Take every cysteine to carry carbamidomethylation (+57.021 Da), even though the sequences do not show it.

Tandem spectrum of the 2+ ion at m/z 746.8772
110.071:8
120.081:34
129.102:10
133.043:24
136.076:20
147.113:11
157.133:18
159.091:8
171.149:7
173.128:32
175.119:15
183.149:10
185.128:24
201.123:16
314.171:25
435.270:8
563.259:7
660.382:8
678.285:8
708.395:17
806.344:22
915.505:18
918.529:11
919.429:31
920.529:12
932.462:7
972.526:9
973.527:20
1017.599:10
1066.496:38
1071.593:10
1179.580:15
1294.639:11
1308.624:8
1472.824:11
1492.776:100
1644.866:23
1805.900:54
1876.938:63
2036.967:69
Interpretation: ALELFLQDLCDR (almost certain)
Mods: only the fixed ones
Formula: C65H105N17O21S
Calculated monoisotopic mass: 1491.7392 Da
Precursor mass error: +0.5 ppm
Share of listed intensity explained: 32%
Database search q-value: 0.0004
Measured neutral mass: 1491.740 Da
Residues whose order the peaks leave open: A1-L2, L9-D11
Peak labels: [(120.08, "imm F"), (133.04, "imm C(cam)"), (157.13, "a2"), (175.12, "y1"), (185.13, "b2"), (314.17, "b3"), (563.26, "y4"), (678.29, "y5"), (806.34, "y6"), (919.43, "y7"), (1066.50, "y8"), (1179.58, "y9"), (1308.62, "y10")]

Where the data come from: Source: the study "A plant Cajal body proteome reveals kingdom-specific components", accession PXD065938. Species of origin: Nicotiana benthamiana. Experimental condition: material: leaf nuclear fractions and isolated Cajal bodies; extract: fluorescence-activated sorted nuclei and particles, crosslink reversed; method: label-free, Orbitrap Exploris 480, top20 HCD; pooled peak list. Proteins were subjected to digestion with trypsin. Fragment peaks have been charge-reduced to 1+ wherever their charge could be determined.